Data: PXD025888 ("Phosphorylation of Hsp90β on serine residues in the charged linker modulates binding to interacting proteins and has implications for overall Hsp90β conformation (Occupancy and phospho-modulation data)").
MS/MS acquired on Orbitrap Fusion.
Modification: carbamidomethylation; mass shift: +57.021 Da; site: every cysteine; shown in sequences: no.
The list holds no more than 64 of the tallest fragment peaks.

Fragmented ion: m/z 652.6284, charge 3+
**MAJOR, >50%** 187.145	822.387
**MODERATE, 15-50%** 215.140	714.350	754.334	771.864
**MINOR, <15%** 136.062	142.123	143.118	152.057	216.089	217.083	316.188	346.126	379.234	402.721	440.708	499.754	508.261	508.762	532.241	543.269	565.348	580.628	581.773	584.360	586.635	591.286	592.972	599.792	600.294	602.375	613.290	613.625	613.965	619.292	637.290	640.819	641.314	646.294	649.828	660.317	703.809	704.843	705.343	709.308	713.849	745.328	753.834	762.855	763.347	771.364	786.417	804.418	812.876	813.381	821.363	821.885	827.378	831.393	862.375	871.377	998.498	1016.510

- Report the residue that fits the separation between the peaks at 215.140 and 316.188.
  The spacing of 101.048 matches threonine (T), whose residue mass is 101.048.

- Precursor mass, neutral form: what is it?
  1954.863 Da, calculated as (m/z − 1.00728) × 3.

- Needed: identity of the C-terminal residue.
  Lysine (K)

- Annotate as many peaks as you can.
  187.15 a2
822.39 y14-H3PO4^2+
714.35 y12-H3PO4^2+
215.14 b2
771.86 y13-H3PO4^2+
754.33 y12-H2O^2+
508.76 y8^2+
649.83 y11-H3PO4^2+
600.29 y10-H3PO4^2+
602.38 y4
871.38 y14^2+
346.13 internal TDE
217.08 internal TD
402.72 y6^2+
543.27 y9-H3PO4^2+
786.42 y6-H2O
862.38 y14-H2O^2+
584.36 y4-H2O
499.75 y8-H2O^2+
316.19 b3
998.50 y8-H2O
641.31 b6-H2O
1016.51 y8

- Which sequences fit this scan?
  TLTDEVNS[+79.9663]PDSDR[+10.0083]R[+10.0083]DK[+8.0142] - 0.99

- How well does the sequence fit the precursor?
  We calculate m/z 652.6282, so the error is +0.3 ppm.

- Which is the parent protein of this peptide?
  SWI/SNF complex subunit SMARCC2 (SMARCC2, Q8TAQ2), residues 276 to 291.

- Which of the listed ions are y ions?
  y4, y6, y8 and y14.